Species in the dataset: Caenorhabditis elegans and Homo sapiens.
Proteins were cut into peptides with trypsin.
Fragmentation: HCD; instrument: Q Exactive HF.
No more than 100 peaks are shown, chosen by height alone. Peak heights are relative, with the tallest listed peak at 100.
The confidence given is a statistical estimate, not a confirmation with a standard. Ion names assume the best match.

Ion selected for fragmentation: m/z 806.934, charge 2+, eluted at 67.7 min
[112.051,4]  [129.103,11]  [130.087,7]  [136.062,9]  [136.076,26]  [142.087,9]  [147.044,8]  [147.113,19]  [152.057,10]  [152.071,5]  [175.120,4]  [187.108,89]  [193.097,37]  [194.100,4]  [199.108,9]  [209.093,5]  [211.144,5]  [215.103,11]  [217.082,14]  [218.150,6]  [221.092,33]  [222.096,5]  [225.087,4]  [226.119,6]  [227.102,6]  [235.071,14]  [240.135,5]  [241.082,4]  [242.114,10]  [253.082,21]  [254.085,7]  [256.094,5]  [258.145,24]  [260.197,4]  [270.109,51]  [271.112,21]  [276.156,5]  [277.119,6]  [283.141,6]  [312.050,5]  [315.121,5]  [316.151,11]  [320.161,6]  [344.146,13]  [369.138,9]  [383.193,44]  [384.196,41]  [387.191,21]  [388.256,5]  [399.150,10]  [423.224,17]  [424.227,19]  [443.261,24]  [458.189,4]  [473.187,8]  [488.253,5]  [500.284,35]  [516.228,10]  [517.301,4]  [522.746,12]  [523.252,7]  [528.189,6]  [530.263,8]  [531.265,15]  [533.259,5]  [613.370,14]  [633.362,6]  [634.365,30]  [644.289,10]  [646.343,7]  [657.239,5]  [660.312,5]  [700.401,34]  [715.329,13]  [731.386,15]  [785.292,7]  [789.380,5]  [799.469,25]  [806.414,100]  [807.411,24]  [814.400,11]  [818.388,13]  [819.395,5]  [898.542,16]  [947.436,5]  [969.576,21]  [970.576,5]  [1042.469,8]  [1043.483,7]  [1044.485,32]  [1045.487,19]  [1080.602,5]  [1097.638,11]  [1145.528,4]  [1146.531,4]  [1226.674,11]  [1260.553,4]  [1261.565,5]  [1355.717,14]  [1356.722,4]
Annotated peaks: 147.11 -> y1, 218.15 -> y2, 443.26 -> y4, 500.28 -> y5, 613.37 -> y6, 700.40 -> y7, 799.47 -> y8, 898.54 -> y9, 969.58 -> y10, 1097.64 -> y11, 1226.67 -> y12, 1355.72 -> y13, 258.15 -> b2, 387.19 -> b3, 516.23 -> b4, 644.29 -> b5, 715.33 -> b6, 814.40 -> b7, 129.10 -> y1-H2O, 130.09 -> y1-NH3, 1080.60 -> y11-NH3, 240.14 -> b2-H2O, 283.14 -> int(GPQ), 458.19 -> int(EEQA), 970.58 -> y10 M+1, 1356.72 -> y13 M+1
Putative IDs:
* AK[Carboxymethyl]EEQAVVSLGPQAK (75%)
* another sequence or form (25%)